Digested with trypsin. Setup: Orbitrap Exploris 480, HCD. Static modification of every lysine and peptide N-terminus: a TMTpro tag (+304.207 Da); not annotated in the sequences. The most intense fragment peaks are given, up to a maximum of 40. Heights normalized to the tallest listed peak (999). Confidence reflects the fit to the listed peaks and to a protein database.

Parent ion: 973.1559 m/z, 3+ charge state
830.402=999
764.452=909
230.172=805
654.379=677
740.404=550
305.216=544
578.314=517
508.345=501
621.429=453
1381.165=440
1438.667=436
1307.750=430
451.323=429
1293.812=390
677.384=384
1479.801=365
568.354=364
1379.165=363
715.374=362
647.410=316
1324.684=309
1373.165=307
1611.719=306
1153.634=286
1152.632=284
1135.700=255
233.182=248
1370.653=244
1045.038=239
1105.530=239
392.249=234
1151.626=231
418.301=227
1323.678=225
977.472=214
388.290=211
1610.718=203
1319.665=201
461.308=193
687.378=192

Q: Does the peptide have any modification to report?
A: None to report.

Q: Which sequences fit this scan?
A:
1. SGEHDFGAAFDGDGDRNMILGK - 0.99

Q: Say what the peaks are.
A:
* 830.402 = b5+
* 654.379 = y9++
* 740.404 = y11++
* 305.216 = tag ion
* 578.314 = b3+
* 508.345 = y2+
* 621.429 = y3+
* 1438.667 = b11+
* 1307.750 = y9+
* 451.323 = y1+
* 1479.801 = y11+
* 568.354 = y7++
* 715.374 = b4+
* 1611.719 = b13+ isotope
* 1135.700 = y7+
* 1105.530 = b8+
* 392.249 = b1+
* 977.472 = b6+
* 1610.718 = b13+
* 687.378 = a4+